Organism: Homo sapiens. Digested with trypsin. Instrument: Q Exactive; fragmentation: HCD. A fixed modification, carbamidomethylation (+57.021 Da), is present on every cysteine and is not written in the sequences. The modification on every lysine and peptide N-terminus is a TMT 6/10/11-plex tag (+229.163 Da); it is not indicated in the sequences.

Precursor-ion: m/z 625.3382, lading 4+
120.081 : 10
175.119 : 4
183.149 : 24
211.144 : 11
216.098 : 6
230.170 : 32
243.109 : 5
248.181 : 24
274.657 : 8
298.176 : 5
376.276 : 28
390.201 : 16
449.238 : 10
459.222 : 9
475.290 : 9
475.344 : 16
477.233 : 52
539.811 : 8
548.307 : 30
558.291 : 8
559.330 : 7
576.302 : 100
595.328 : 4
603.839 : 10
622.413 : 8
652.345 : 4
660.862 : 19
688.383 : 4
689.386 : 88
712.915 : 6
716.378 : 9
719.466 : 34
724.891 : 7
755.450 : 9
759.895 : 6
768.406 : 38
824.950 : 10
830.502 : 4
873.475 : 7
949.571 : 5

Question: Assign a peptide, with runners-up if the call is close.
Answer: {"CSVLPLSQNQEFM[Oxidation]PFVK": "90%"}

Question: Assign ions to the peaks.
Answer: immonium F (120.081) | internal LP-CO (183.149) | internal LP (211.144) | internal SQ (216.098) | tag ion (230.170) | internal QN (243.109) | internal PLS (298.176) | y1 (376.276) | b1 (390.201) | a2 (449.238) | b2-H2O (459.222) | y2 (475.344) | b2 (477.233) | a3 (548.307) | b3-H2O (558.291) | b3 (576.302) | y3 (622.413) | b4 (689.386) | y4 (719.466) | y6-CH4SO (949.571)